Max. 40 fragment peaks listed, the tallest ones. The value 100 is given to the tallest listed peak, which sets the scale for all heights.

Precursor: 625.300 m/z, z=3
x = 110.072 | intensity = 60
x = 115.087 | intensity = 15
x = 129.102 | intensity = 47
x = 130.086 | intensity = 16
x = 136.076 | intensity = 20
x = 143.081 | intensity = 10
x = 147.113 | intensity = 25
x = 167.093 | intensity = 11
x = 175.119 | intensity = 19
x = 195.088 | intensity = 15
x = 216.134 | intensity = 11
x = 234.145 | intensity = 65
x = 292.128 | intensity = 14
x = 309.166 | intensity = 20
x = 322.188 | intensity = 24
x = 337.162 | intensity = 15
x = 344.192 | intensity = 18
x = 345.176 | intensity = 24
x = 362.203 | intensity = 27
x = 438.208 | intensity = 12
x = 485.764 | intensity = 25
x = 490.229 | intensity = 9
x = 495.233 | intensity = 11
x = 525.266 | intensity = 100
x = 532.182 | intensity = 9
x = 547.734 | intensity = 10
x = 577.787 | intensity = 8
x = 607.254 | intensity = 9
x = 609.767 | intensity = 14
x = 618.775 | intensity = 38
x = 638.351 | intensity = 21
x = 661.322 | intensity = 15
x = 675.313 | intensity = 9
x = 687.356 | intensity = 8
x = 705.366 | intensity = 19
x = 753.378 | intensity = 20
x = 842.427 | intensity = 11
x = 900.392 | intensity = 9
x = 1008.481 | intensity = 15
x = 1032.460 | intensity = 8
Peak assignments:
ion	m/z
y4	525.27
y2	234.15
imm H	110.07
y1-H2O	129.10
b12++	618.78
y3	362.20
y1	147.11
b10++	485.76
y3-NH3	345.18
y5	638.35
y6	753.38
imm Y	136.08
a4	309.17
b8	705.37
y3-H2O	344.19
y1-NH3	130.09
b4	337.16
a2	115.09
int(GH)	195.09
b12-H2O++	609.77
int(YQ)	292.13
b5	438.21
int(GH-CO)	167.09
y2-H2O	216.13
b6	495.23
b9	842.43
b2	143.08
int(HKC[Trioxidation]D)	532.18
b13++	675.31
y8	1032.46
b8-H2O	687.36
Peptide: AAGHTGPLHKC[Trioxidation]DIYQSK
Probability: 90%
PTMs: trioxidation on C11 | Calculated monoisotopic mass: 1872.8788 Da | Intensity explained: 86% | Species: Mus musculus | Measured neutral mass: 1872.878 Da

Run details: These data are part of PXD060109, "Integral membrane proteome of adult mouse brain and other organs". Sampled organism(s): Mus musculus. The sample: genotype: wild type; material: kidney; extract: integral membrane fraction (carbonate-extracted); time: adult. The protein sample was treated with trypsin for digestion.